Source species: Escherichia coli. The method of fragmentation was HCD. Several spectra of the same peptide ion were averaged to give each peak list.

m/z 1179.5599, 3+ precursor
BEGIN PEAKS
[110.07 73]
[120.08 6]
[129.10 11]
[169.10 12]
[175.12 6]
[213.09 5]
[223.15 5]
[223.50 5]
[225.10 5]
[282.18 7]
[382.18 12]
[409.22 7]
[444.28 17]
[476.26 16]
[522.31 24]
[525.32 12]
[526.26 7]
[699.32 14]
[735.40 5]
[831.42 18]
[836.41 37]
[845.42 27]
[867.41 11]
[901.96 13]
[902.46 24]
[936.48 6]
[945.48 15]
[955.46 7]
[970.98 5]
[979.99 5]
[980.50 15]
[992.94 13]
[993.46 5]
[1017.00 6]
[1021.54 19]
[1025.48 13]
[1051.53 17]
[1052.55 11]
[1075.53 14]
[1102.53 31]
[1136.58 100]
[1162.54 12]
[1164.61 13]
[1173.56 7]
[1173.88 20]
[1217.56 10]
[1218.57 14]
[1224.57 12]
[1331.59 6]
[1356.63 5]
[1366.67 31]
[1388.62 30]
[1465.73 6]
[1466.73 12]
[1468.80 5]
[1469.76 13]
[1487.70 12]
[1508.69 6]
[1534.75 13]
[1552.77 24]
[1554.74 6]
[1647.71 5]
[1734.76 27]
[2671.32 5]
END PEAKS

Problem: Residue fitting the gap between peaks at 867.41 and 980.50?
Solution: gap=113.09; residue=leucine or isoleucine (L/I); residue mass=113.08

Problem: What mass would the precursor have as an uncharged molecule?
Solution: Using (m/z − 1.00728) × 3, the mass is 3535.658 Da.

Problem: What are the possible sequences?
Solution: E[-18.0106]NRPGYPAIAISDVSHISC[+57.0215]VGNDFGFNDIFSR - firm, 99%

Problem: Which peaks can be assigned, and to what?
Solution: 110.07: imm. H, 120.08: imm. F, 169.10: int(PA), 175.12: y1, 225.10: int(SH), 282.18: int(PAI), 382.18: b3, 409.22: y3, 522.31: y4, 526.26: b10^2+, 699.32: b6, 836.41: b16-H2O^2+, 845.42: b16^2+, 867.41: b8, 901.96: b17^2+, 902.46: b17^2+ isotope, 936.48: b18-H2O^2+, 945.48: b18^2+, 955.46: y8, 980.50: b9, 992.94: y17^2+, 993.46: y17^2+ isotope, 1017.00: b19-NH3^2+, 1025.48: b19^2+, 1051.53: b10, 1102.53: y9, 1164.61: b11, 1173.56: p-H2O^3+, 1173.88: p-NH3^3+, 1217.56: y10, 1218.57: y10 isotope, 1331.59: y11, 1366.67: b13, 1388.62: y12, 1465.73: b14, 1487.70: y13, 1534.75: b15-H2O, 1552.77: b15, 1647.71: y14, 1734.76: y15